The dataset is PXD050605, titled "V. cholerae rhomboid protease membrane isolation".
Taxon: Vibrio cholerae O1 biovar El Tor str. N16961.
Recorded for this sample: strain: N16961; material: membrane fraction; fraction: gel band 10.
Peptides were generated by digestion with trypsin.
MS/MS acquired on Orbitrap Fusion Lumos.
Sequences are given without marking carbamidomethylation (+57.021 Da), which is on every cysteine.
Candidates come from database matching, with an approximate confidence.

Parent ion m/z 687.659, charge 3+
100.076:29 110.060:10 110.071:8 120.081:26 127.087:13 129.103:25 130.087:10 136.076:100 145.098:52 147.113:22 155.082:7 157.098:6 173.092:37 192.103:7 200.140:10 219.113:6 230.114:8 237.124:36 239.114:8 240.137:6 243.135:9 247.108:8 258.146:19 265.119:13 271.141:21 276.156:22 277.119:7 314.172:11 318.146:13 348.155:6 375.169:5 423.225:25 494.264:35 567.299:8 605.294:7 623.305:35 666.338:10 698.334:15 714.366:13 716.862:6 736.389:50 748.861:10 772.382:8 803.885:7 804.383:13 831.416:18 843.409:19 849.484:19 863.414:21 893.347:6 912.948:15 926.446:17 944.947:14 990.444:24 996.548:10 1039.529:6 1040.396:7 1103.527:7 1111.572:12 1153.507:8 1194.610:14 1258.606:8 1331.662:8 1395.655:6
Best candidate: ATYTQTHM(+15.99)DFIIEAFEK
Probability: 0.99
Elemental formula: C93H137N21O30S | Calculated mass: 2059.9561 Da | Explained intensity: 76% | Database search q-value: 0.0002 | Measured neutral mass: 2059.955 Da | Order taken from the database: A1-T2, T4-Q5, F10-I11
Ion assignments:
- 110.071: imm. H
- 120.081: imm. F
- 129.103: y1-H2O+
- 130.087: y1-NH3+
- 136.076: imm. Y
- 145.098: a2+
- 147.113: y1+
- 155.082: b2-H2O+
- 173.092: b2+
- 219.113: AF internal
- 230.114: TQ internal
- 237.124: TY-CO internal
- 239.114: TH internal
- 243.135: IE internal
- 247.108: TY-H2O internal
- 258.146: y2-H2O+
- 265.119: TY internal
- 276.156: y2+
- 277.119: FE internal
- 314.172: IEA internal
- 318.146: b3-H2O+
- 348.155: EAF internal
- 423.225: y3+
- 494.264: y4+
- 605.294: y5-H2O+
- 623.305: y5+
- 666.338: y11-CH4SO++
- 698.334: y11++
- 716.862: y12-CH4SO++
- 736.389: y6+
- 748.861: y12++
- 803.885: y13-H2O++
- 804.383: y13-NH3++
- 831.416: y14-CH4SO++
- 863.414: y14++
- 912.948: y15-CH4SO++
- 944.947: y15++
- 996.548: y8+
- 1111.572: y9+
- 1194.610: y10-CH4SO+
- 1258.606: y10+
- 1331.662: y11-CH4SO+
- 1395.655: y11+